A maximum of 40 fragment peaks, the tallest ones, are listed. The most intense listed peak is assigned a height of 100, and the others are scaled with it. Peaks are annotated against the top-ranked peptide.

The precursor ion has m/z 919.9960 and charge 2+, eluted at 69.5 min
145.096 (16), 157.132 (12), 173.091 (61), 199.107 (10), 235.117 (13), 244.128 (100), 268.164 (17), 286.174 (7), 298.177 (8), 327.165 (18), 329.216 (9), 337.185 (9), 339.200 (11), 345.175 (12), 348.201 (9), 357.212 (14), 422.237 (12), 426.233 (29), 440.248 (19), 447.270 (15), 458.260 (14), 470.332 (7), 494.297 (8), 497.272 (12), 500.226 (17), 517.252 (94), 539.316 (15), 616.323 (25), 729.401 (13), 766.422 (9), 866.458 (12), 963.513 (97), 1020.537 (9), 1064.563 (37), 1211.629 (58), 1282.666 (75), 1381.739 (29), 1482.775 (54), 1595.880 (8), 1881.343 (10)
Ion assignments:
244.128	b3
963.513	y8
517.252	y4
1282.666	y11
173.091	b2
1211.629	y10
1482.775	y13
1064.563	y9
1381.739	y12
616.323	y5
440.248	b5-H2O
268.164	int(AIT-H2O)
500.226	y4-NH3
145.096	a2
539.316	b6-H2O
447.270	int(PHLV)
357.212	b4
458.260	b5
729.401	y6
235.117	int(PH)
866.458	y7
339.200	b4-H2O
199.107	int(TP)
329.216	a4
348.201	int(PHL)
1595.880	y14
286.174	int(AIT)
Top hit: TAAITVAFTPHLVPMNR 99%
Precursor mass error: -5.3 ppm
Backbone bonds with an ion: 12 of 16
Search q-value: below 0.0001
Protein match: N-acetyl-gamma-glutamyl-phosphate reductase (argC, A0A0K2GB54)
Protein positions: 228-244
Measured neutral mass: 1837.977 Da
Residues whose order the peaks leave open: T1-A2, P14-R17

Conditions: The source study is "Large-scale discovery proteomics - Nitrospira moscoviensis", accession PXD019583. Sample from Nitrospira moscoviensis. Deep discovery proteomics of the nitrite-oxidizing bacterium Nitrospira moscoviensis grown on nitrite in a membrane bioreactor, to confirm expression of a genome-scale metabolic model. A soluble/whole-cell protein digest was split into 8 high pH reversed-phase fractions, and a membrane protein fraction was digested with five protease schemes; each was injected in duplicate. Conditions of this sample: run type: fraction series; strain: M-1; genome: NZ_CP011801.1; material: cells; medium: NOB mineral salts medium with nitrite; setting: membrane bioreactor, steady state; extract: soluble protein fraction, high pH reversed-phase fractionated; fraction: high pH fraction 8. Digested with trypsin. Instrument used: Q Exactive.